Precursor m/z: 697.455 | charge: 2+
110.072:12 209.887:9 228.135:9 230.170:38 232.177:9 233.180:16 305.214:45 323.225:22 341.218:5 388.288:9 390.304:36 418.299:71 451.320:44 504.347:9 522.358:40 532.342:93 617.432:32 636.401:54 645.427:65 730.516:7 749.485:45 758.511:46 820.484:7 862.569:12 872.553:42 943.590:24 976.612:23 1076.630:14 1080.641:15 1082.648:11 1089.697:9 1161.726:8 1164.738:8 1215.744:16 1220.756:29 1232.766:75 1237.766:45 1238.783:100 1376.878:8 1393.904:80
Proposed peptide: (+304.21)-LNILNAK(+304.21), probability 99%
Molecular formula: C51[13C]14H114N12[15N]4O16 | Calculated monoisotopic mass: 1392.8950 Da | Matched intensity: 63% | Bond coverage: 6 of 6 | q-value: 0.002 | Stretches of unproven order: none
Explained peaks: b2 (532.342), precursor (1393.904), b1 (418.299), b3 (645.427), y3 (636.401), b4 (758.511), tag ion (305.214), y4 (749.485), y1 (451.320), b5 (872.553), y2 (522.358), a1 (390.304), a3 (617.432), b6 (943.590), y6 (976.612), y5 (862.569), internal NI (228.135), a2 (504.347), a4 (730.516), internal NIL (341.218)

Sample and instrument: The sample was taken from Homo sapiens. Enzyme used for proteolysis: trypsin. Note that the instrument was Q Exactive HF-X. Processing: isotope clusters collapsed and converted to charge 1; other peaks left as measured.